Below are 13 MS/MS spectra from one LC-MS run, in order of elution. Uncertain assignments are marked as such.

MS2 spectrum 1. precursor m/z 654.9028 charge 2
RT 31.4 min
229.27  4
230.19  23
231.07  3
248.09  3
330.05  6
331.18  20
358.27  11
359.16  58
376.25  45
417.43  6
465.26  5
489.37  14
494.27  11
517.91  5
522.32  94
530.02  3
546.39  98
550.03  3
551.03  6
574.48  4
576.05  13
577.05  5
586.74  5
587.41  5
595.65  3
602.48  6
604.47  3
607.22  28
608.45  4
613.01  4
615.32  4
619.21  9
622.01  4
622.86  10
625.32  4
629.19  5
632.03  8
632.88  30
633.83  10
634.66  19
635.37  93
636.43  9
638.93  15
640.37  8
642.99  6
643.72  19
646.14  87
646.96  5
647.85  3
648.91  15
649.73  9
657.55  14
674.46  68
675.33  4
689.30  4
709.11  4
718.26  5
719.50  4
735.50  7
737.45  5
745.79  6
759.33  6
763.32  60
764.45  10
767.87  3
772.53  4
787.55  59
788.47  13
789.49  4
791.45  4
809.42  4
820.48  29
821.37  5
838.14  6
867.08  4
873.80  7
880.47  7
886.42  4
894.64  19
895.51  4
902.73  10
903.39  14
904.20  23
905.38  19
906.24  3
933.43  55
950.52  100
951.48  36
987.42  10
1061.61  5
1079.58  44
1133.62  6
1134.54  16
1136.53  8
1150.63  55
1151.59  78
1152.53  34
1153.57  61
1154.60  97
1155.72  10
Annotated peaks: 376.25 y1, 489.37 y2, 546.39 y3, 674.46 y4, 787.55 y5, 950.52 y6, 359.16 b1, 522.32 b2, 635.37 b3, 763.32 b4, 820.48 b5, 933.43 b6, 358.27 y1-H2O, 331.18 a1, 494.27 a2, 607.22 a3, 646.14 precursor-H2O^2, 636.43 b3 M+1, 675.33 y4 M+1, 764.45 b4 M+1, 788.47 y5 M+1, 821.37 b5 M+1, 951.48 y6 M+1
Peptide call: [TMT6plex]-EYIQGLK[TMT6plex], probability 0.99

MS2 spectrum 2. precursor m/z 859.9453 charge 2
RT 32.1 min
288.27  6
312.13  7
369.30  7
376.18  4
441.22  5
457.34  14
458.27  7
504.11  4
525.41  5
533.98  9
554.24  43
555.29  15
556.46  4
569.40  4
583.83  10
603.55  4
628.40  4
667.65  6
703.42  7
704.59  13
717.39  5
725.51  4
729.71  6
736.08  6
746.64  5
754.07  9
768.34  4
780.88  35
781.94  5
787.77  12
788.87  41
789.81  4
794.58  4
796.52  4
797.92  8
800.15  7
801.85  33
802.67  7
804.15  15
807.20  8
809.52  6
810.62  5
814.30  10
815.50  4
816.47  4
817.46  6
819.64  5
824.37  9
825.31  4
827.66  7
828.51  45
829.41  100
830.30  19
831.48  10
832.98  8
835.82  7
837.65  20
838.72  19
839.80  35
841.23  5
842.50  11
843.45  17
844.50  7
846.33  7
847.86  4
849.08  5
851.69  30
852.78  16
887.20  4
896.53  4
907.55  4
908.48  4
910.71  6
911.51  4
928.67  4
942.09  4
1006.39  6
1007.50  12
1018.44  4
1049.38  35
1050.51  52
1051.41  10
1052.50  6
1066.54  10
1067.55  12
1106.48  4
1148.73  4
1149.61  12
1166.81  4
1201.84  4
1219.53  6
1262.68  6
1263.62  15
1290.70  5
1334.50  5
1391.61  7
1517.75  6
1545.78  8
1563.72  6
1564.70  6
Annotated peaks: 457.34 y5, 1066.54 y10, 533.98 y10^2, 704.59 y14^2, 754.07 y15^2, 312.13 b3, 369.30 b4, 554.24 b6, 1106.48 b11, 1262.68 b12, 1219.53 y12-NH3, 1018.44 b10-NH3, 1007.50 a10, 555.29 b6 M+1
Peptide call: [Acetyl]-AVVGNAVPC[Nethylmaleimide]GARPGGAR, probability 0.90

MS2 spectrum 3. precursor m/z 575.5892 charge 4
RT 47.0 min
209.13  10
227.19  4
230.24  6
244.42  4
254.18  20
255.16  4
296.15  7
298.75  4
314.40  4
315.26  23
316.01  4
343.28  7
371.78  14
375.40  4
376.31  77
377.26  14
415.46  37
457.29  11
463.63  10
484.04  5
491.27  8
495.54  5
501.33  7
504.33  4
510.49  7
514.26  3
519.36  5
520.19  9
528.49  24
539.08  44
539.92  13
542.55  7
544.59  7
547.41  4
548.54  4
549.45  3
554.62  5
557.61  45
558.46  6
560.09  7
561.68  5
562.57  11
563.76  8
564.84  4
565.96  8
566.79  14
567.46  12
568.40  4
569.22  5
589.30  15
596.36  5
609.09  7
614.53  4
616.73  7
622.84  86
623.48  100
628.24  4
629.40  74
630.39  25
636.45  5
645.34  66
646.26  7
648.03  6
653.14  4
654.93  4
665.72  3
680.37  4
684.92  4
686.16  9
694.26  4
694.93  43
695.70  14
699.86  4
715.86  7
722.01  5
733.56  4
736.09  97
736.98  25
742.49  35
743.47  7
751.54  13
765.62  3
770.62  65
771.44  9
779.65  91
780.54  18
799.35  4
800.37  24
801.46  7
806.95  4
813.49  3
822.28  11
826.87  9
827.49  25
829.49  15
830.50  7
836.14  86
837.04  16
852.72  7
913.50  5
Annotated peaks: 376.31 y1, 827.49 y4, 770.62 y10^2, 343.28 b1, 800.37 b12^2, 315.26 a1, 377.26 y1 M+1
Peptide call: [TMT6plex]-LLSSEARDTLRQWHK[TMT6plex] at M+1, probability 0.45 / [TMT6plex]-NC[Nethylmaleimide]GSALISSLAVSLK[TMT6plex]PR, probability 0.15

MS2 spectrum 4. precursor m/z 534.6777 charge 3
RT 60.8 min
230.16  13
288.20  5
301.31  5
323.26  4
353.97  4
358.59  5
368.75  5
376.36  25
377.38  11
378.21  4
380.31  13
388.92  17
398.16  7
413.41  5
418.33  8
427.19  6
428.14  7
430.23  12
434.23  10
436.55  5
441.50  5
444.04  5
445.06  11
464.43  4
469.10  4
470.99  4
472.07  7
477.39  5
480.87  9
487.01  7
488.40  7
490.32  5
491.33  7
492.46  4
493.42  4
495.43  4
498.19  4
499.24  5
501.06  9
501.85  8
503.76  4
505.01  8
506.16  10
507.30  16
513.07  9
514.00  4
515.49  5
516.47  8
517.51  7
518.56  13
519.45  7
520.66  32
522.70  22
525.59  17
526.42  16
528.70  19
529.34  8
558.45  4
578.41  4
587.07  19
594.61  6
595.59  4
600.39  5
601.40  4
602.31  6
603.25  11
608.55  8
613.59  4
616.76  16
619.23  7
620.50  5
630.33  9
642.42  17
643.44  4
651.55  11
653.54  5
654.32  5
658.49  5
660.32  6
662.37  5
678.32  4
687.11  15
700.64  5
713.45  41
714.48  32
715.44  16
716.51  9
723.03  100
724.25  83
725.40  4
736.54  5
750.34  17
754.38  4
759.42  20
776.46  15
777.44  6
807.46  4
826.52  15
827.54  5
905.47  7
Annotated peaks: 776.46 y4, 388.92 y4^2, 480.87 y6^2, 587.07 y8^2, 651.55 y9^2, 430.23 b2, 529.34 b3, 642.42 b4, 713.45 b5, 826.52 b6, 643.44 b4 M+1, 777.44 y4 M+1, 827.54 b6 M+1
Peptide call: [TMT6plex]-AEVLALPFK[TMT6plex]R, probability 0.99

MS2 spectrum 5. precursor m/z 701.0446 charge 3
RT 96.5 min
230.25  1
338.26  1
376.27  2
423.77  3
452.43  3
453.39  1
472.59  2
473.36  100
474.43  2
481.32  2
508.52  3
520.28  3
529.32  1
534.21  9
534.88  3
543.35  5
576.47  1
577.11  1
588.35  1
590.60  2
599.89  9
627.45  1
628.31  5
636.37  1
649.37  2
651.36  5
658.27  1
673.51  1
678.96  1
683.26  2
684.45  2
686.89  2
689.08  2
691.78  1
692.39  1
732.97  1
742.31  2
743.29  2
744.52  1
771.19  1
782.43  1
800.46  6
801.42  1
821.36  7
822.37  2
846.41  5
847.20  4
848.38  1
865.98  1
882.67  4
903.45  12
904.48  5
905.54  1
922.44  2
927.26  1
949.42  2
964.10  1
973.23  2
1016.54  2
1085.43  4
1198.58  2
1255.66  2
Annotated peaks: 846.41 y7, 423.77 y7^2, 903.45 y8, 452.43 y8^2, 1016.54 y9, 821.36 b5, 1085.43 b7, 1198.58 b8, 599.89 b8^2, 628.31 b9^2, 882.67 b14^2, 534.21 b7-H2O^2, 822.37 b5 M+1
Peptide call: [TMT6plex]-EYGLETYLGPLQVAYR, probability 0.99

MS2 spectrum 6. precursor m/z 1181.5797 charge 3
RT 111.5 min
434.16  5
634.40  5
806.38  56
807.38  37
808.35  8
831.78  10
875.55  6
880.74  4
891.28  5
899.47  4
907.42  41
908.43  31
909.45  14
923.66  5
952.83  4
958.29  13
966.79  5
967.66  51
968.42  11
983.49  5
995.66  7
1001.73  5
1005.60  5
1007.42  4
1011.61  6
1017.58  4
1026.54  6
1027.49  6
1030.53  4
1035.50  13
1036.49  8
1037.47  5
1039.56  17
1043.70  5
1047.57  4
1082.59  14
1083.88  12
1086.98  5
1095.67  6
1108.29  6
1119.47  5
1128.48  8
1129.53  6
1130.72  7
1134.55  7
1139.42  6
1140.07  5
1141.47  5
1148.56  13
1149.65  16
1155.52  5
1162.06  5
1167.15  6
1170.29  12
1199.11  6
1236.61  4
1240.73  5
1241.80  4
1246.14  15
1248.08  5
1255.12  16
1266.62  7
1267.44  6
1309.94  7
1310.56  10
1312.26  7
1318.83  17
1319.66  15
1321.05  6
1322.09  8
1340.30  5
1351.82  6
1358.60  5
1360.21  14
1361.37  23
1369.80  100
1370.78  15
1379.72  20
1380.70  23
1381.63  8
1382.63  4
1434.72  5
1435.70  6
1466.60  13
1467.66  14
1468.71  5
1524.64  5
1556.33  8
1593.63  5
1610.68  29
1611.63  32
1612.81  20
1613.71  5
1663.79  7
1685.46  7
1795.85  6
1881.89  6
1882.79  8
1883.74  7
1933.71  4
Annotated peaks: 434.16 y3, 806.38 y6, 907.42 y7, 1035.50 y8, 1148.56 y9, 1082.59 y20^2, 1434.72 y26^2, 1005.60 b8, 1119.47 b9, 1266.62 b10, 1379.72 b11, 1466.60 b12, 1610.68 b14, 1881.89 b17, 1083.88 b20^2, 1141.47 b21^2, 1318.83 b24^2, 1358.60 y11-H2O, 1556.33 y29-H2O^2, 1360.21 b25-H2O^2, 807.38 y6 M+1, 1036.49 y8 M+1, 1267.44 b10 M+1, 1467.66 b12 M+1, 1611.63 b14 M+1, 1882.79 b17 M+1
Peptide call: [TMT6plex]-IASSSSENNFLSGSPSSPMGDILQTPQFQMR, probability 0.90

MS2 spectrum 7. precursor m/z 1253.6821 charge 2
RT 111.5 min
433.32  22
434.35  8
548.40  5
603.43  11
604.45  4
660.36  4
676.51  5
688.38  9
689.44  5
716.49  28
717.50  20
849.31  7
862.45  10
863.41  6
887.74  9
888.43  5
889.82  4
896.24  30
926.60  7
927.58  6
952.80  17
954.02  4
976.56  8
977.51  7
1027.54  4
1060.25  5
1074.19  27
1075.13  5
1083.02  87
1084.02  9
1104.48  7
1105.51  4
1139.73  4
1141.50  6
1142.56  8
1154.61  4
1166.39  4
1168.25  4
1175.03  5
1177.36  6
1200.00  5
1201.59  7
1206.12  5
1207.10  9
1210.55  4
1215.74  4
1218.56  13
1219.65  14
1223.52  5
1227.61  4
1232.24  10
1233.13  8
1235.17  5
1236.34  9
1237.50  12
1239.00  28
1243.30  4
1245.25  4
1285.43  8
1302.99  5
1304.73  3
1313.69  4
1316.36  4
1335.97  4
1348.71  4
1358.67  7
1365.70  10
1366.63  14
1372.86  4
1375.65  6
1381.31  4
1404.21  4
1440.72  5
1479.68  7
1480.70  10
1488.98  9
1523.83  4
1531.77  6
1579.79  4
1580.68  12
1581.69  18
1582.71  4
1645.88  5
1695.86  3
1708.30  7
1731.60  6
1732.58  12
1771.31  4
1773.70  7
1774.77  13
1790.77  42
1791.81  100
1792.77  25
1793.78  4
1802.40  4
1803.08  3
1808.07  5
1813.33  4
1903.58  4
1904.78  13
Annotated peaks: 433.32 y2, 548.40 y3, 676.51 y4, 862.45 y5, 976.56 y6, 1104.48 y7, 1218.56 y8, 1365.70 y9, 1479.68 y10, 1580.68 y11, 1790.77 y13, 896.24 y13^2, 952.80 y14^2, 1083.02 y16^2, 603.43 b3, 716.49 b4, 926.60 b6, 1027.54 b7, 1201.59 y8-NH3, 1348.71 y9-NH3, 688.38 a4, 434.35 y2 M+1, 604.45 b3 M+1, 863.41 y5 M+1, 1105.51 y7 M+1
Peptide call: [TMT6plex]-IPYLPITNFNQNWQDGK[TMT6plex], probability 0.99

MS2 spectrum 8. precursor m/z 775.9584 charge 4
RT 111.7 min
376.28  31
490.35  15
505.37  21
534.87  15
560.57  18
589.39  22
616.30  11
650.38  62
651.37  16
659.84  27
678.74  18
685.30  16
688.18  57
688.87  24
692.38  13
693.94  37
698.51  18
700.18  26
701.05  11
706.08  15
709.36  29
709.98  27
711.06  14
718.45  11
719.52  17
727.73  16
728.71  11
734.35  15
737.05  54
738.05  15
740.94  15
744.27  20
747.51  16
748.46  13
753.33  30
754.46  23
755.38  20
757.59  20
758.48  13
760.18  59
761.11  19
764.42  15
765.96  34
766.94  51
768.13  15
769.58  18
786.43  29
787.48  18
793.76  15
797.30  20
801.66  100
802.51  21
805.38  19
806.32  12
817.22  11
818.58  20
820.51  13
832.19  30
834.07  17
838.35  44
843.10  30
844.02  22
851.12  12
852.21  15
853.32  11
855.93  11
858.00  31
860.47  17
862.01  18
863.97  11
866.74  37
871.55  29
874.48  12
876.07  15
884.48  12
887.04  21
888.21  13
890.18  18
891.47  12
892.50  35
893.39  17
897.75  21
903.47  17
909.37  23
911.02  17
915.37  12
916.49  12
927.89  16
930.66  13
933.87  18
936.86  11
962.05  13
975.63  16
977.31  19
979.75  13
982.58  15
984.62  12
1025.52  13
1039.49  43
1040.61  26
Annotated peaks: 376.28 y1, 490.35 y2, 589.39 y3, 718.45 y4, 805.38 y5, 892.50 y6, 1039.49 y7, 693.94 y10^2, 765.96 b10^2, 801.66 b11^2, 858.00 b12^2, 838.35 b19^3, 806.32 y5 M+1, 893.39 y6 M+1, 1040.61 y7 M+1
Peptide call: [TMT6plex]-K[TMT6plex]TVEPFASVIALPHLFSSEVNK[TMT6plex], probability 0.99

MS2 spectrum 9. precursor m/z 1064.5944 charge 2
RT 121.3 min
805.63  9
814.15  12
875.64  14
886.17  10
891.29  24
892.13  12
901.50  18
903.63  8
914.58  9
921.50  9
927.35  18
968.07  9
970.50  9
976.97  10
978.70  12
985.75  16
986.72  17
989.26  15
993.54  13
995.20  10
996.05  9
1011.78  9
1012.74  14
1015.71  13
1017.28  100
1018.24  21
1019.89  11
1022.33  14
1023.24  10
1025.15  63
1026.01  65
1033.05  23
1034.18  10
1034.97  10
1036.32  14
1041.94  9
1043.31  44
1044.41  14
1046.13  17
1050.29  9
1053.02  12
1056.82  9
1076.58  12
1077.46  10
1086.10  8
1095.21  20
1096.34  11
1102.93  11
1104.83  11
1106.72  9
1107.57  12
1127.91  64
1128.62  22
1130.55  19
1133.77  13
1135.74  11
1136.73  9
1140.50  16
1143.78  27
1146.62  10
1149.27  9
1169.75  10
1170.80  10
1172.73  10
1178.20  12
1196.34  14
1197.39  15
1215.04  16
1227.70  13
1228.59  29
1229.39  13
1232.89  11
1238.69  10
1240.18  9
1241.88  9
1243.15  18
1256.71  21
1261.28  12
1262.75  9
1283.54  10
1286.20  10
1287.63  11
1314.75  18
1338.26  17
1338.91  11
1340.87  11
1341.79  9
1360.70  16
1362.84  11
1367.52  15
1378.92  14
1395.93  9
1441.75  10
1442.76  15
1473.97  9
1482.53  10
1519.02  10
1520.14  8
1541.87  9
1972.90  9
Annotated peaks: 1130.55 y9, 1227.70 y10, 1340.87 y11, 1441.75 y12, 901.50 b7, 1341.79 y11 M+1
Peptide call: [TMT6plex]-GVTTVTLPMIFNSSYLR, probability 0.90

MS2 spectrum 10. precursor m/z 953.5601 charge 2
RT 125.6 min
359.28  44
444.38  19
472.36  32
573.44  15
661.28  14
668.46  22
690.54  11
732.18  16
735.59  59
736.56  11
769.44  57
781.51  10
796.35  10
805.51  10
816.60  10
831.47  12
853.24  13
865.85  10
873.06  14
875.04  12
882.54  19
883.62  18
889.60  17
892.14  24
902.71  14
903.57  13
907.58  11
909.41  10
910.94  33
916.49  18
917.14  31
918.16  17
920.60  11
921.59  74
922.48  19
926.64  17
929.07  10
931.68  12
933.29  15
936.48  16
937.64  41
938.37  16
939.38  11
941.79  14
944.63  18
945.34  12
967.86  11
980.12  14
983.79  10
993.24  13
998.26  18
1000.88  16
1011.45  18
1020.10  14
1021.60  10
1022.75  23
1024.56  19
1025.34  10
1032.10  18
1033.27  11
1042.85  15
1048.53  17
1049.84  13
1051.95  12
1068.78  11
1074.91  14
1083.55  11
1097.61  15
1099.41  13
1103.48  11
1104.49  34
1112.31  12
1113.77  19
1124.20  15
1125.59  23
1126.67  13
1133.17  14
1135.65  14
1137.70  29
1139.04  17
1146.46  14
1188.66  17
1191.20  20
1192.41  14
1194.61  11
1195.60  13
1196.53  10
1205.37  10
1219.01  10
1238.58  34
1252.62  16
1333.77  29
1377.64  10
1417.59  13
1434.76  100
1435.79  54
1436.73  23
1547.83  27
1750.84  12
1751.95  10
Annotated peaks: 573.44 y5, 769.44 y7, 882.54 y8, 1011.45 y9, 1125.59 y10, 1238.58 y11, 1434.76 y13, 1547.83 y14, 359.28 b1, 472.36 b2, 668.46 b4, 781.51 b5, 1024.56 b7, 1137.70 b8, 1333.77 b10, 444.38 a2, 944.63 precursor-H2O^2, 1126.67 y10 M+1, 1435.79 y13 M+1
Peptide call: [TMT6plex]-EIPVLNELPVPMVAR, probability 0.99

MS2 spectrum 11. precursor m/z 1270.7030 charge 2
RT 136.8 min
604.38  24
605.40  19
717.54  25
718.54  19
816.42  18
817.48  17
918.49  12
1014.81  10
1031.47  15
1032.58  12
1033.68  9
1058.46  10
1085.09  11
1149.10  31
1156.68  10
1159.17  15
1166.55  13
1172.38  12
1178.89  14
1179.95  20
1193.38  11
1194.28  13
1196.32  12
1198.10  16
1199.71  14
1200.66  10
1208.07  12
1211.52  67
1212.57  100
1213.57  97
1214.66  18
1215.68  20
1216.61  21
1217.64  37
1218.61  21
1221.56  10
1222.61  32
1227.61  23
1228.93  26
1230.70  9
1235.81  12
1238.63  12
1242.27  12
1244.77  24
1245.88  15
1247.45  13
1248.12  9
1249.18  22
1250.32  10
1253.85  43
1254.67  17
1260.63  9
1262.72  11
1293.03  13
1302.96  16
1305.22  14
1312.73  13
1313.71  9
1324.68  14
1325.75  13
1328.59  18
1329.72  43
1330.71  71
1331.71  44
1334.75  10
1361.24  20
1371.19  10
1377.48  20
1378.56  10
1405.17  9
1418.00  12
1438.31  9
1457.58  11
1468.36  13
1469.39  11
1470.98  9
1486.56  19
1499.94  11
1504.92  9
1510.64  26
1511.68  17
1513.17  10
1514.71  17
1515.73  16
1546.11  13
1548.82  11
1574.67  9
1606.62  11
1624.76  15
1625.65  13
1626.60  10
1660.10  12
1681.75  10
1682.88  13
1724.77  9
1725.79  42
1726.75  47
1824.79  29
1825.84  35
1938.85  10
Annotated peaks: 1211.52 y10, 1324.68 y11, 1724.77 y15, 604.38 b3, 717.54 b4, 816.42 b5, 1031.47 b7, 1216.61 b9, 1329.72 b10, 1199.71 b9-NH3, 1312.73 b10-NH3, 1682.88 b13-NH3, 1200.66 b9-NH3 M+1, 1313.71 b10-NH3 M+1, 1325.75 y11 M+1
Peptide call: [TMT6plex]-NIFIVTNGQIPSWLNLDNPR, probability 0.90

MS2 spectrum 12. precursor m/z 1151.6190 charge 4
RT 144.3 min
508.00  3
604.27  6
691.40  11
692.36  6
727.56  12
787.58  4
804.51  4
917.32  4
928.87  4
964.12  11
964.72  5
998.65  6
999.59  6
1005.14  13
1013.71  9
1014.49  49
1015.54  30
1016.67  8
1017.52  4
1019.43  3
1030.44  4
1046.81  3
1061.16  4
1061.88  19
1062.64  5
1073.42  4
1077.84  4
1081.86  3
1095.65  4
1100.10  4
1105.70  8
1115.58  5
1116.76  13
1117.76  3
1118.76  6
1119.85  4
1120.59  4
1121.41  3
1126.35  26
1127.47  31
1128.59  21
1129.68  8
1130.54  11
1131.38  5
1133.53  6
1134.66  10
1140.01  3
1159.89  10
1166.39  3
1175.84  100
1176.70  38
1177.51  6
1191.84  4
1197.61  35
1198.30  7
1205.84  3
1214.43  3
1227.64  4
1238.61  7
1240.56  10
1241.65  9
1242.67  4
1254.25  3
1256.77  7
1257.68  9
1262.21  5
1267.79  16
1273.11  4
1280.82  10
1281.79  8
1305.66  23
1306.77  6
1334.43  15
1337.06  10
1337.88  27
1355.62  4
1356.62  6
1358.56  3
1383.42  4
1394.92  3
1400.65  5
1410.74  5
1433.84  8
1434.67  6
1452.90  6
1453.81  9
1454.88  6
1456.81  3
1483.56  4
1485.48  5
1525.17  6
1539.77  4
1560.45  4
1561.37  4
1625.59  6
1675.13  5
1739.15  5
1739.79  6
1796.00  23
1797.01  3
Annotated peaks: 604.27 y2, 691.40 y3, 917.32 y5, 1355.62 y9, 1005.14 b17^2, 1061.88 b18^2, 1126.35 b19^2, 1175.84 b20^2, 1280.82 b22^2, 1337.06 b23^2, 1452.90 b26^2, 1560.45 b29^2, 1238.61 y8-H2O, 1227.64 b9-H2O, 1014.49 y6 or b6, 1127.47 y7 or y19^2, 692.36 y3 M+1
Peptide call: [TMT6plex]-K[TMT6plex]GALEGSSGSASQSSSEIEVPLLGSSGSAEVELPLLSC[Nethylmaleimide]K[TMT6plex], probability 0.90

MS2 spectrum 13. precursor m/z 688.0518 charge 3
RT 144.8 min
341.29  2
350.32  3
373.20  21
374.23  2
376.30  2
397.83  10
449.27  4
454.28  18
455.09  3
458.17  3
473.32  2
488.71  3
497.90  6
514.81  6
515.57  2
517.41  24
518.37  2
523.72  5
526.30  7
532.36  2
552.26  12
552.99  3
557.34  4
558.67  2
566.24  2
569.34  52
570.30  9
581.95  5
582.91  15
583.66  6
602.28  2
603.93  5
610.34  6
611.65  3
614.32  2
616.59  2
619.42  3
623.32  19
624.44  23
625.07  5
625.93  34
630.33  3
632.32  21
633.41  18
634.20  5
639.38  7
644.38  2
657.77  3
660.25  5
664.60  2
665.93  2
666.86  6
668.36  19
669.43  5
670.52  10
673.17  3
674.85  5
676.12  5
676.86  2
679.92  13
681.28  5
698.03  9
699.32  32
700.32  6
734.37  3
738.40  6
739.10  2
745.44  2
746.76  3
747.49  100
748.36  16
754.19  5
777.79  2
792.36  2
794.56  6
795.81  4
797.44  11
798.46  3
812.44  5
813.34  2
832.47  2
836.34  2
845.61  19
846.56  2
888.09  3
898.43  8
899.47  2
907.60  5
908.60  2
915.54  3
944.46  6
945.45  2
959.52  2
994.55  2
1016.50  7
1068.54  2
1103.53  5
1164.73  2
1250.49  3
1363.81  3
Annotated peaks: 602.28 y4, 699.32 y5, 812.44 y6, 959.52 y7, 1016.50 y8, 630.33 b4, 745.44 b5, 373.20 b5^2, 1103.53 b9, 552.26 b9^2, 625.93 b10^2, 1363.81 b11, 915.54 b7-H2O, 700.32 y5 M+1, 813.34 y6 M+1
Peptide call: [TMT6plex]-FGPVDSTLGFLPWQIR, probability 0.90

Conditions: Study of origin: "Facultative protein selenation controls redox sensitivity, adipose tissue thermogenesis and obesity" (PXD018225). The sample derives from Mus musculus. The proteins were cleaved with trypsin. Run on LTQ Orbitrap Velos, fragmented with CID. Low-resolution MS/MS; allow 0.5 m/z on fragment masses.